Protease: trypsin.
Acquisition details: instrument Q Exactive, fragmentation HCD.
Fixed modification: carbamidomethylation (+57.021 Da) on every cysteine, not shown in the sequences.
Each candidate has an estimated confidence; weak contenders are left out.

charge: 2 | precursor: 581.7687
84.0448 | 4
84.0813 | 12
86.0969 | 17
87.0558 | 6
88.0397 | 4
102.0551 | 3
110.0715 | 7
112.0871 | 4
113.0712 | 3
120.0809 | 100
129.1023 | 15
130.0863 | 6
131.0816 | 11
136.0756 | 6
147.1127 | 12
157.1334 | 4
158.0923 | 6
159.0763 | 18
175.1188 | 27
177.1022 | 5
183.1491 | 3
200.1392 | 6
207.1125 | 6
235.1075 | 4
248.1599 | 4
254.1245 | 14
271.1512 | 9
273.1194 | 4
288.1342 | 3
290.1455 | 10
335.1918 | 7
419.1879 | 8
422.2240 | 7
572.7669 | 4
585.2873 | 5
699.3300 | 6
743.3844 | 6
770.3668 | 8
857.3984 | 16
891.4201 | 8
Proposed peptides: {"TGFSANYSSTK": 0.90}
Modifications: none
Molecular formula: C50H75N13O19
Theoretical neutral mass: 1161.5302 Da
Precursor mass error: -6.3 ppm
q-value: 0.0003
Measured neutral mass: 1161.523 Da
Order taken from the database: T1-G2
Labelled peaks: 84.08 -> immonium K-NH3, 87.06 -> immonium N, 120.08 -> immonium F, 129.10 -> y1-H2O, 130.09 -> y1-NH3, 131.08 -> a2, 136.08 -> immonium Y, 147.11 -> y1, 159.08 -> b2, 207.11 -> internal FS-CO, 235.11 -> internal FS, 248.16 -> y2, 273.12 -> internal SAN, 288.13 -> b3-H2O, 335.19 -> y3, 422.22 -> y4, 572.77 -> parent-H2O++, 585.29 -> y5, 699.33 -> y6, 770.37 -> y7, 857.40 -> y8